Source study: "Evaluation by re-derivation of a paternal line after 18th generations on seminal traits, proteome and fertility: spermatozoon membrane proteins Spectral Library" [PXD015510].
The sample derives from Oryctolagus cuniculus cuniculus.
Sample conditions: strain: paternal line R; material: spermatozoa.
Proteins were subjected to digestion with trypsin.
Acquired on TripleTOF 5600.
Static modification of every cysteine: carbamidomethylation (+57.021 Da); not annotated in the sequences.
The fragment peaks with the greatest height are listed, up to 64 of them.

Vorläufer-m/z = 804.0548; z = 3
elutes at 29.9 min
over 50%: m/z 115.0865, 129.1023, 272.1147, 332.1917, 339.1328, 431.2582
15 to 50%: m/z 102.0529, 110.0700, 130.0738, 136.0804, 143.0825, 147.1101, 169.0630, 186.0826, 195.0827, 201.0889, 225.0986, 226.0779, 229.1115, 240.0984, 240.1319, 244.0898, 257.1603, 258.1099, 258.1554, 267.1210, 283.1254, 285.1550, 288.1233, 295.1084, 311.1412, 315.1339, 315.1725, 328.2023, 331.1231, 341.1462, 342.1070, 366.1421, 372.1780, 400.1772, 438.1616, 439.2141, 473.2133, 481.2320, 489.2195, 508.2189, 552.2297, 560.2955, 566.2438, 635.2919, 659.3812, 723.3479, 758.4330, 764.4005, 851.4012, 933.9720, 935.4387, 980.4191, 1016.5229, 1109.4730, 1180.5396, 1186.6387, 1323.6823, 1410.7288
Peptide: AAENSAEQAQSHGLEEVVEVGQK
P(correct): 0.99
Other possibilities: none
Mods: none
Chemical formula: C99H160N30O40
Monoisotopic mass: 2409.1408 Da
Matched intensity: 39%
Taxon: Oryctolagus cuniculus
Ions assigned: imm H = 110.0700, a2 = 115.0865, y1-H2O = 129.1023, b2 = 143.0825, y1 = 147.1101, y2-H2O = 257.1603, internal VGQ = 285.1550, y3-NH3 = 315.1725, internal ENS = 331.1231, y3 = 332.1917, internal LEE = 372.1780, y4 = 431.2582, y5 = 560.2955, y6 = 659.3812, y7 = 758.4330, y17 2+ = 933.9720, y9 = 1016.5229, y11 = 1186.6387, y12 = 1323.6823, y13 = 1410.7288